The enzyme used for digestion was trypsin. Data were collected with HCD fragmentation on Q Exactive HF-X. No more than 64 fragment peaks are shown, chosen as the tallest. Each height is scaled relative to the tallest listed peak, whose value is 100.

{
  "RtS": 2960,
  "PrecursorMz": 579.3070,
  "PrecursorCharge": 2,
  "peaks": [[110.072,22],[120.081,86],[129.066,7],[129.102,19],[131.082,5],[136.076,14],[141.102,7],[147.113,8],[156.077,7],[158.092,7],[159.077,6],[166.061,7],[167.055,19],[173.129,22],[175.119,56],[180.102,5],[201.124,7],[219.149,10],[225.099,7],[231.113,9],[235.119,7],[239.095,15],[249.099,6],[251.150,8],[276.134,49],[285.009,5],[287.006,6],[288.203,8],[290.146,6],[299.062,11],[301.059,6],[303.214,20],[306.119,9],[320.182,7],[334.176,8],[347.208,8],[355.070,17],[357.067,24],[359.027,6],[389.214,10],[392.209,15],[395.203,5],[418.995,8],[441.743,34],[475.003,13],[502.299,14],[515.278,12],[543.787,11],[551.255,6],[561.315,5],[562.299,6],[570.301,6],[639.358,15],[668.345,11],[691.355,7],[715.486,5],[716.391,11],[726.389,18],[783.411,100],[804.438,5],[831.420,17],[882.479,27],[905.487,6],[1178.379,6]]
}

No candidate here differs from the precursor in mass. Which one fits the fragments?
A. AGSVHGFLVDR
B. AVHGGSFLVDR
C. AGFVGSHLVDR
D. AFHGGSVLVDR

Best fit: C
Looking at matched b and y ions, we get 7 for A, 5 for B, 15 for C and 5 for D.

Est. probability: 0.99
Ions assigned: imm. H 110.072; imm. F 120.081; b2+ 129.066; y1-NH3+ 158.092; y1+ 175.119; int. SH 225.099; int. HL 251.150; b3+ 276.134; y2+ 290.146; y5++ 320.182; y3+ 389.214; y7++ 392.209; int. GSHL 395.203; y8++ 441.743; y4+ 502.299; y9++ 515.278; y10++ 543.787; p-H2O++ 570.301; y5+ 639.358; y6+ 726.389; y7+ 783.411; y8+ 882.479